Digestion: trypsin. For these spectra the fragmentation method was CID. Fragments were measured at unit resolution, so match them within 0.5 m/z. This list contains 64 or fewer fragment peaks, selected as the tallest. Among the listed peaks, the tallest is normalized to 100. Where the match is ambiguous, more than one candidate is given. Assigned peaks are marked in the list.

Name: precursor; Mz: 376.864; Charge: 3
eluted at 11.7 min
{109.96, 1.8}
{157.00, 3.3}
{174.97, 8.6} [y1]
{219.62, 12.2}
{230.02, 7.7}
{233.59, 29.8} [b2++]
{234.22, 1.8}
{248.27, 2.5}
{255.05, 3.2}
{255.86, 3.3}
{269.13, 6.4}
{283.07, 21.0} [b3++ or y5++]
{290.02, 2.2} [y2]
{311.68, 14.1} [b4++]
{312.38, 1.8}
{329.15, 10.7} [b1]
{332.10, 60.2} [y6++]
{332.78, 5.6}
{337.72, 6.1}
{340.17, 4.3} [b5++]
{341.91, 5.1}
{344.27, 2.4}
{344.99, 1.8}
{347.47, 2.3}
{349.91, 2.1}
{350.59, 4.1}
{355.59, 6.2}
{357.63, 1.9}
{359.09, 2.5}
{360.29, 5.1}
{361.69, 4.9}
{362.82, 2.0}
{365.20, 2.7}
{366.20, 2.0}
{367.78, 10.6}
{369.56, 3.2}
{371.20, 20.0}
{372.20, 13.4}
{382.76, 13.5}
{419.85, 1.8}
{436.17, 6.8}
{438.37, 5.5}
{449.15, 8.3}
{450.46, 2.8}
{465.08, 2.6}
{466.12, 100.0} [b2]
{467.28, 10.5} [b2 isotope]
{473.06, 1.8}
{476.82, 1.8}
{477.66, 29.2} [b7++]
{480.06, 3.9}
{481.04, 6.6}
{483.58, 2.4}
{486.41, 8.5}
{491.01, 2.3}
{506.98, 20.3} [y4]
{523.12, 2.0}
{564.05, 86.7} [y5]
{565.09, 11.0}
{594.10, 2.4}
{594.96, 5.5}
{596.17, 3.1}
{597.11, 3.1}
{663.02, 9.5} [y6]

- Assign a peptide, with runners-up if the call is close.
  {"(tmt)-VHVGGC(cam)DR": 0.99}

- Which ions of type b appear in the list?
  b1, b2, b4, b5 and b7.

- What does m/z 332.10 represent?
  It is y6++ at m/z 332.10: the last 6 residues (VGGCDR), charge 2+.

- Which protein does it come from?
  Thioredoxin reductase 3 (Txnrd3, Q99MD6), residues 137 to 144.

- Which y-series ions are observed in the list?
  y1, y2, y4, y5 and y6.